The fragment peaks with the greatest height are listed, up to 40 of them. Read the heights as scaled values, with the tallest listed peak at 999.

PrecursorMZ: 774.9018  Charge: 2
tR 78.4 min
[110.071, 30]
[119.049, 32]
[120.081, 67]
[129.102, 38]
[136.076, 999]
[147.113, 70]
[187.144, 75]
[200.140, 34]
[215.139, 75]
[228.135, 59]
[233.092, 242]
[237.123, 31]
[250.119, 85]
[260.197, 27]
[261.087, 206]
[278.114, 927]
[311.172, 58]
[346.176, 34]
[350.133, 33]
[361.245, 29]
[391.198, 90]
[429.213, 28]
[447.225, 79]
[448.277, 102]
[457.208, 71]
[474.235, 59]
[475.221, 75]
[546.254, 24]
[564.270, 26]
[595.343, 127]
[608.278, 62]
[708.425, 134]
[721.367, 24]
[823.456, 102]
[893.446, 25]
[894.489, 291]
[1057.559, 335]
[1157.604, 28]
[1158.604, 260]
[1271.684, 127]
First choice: YNLTYADLFSTLK
Confidence: secure
Precursor mass error: +1.2 ppm
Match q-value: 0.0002
Residues the ladder does not order: Y1-N2
Matched peaks: 120.081 immonium F, 129.102 y1-H2O, 136.076 immonium Y, 147.113 y1, 187.144 int(LT-CO), 200.140 int(NL-CO), 215.139 int(LT), 228.135 int(NL), 250.119 a2, 260.197 y2, 261.087 b2-NH3, 278.114 b2, 350.133 int(YAD), 361.245 y3, 391.198 b3, 447.225 int(ADLF), 448.277 y4, 474.235 b4-H2O, 475.221 b4-NH3, 595.343 y5, 708.425 y6, 823.456 y7, 894.489 y8, 1057.559 y9, 1158.604 y10, 1271.684 y11

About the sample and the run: The sample: organism: Helicobacter pylori. Cleaved with trypsin.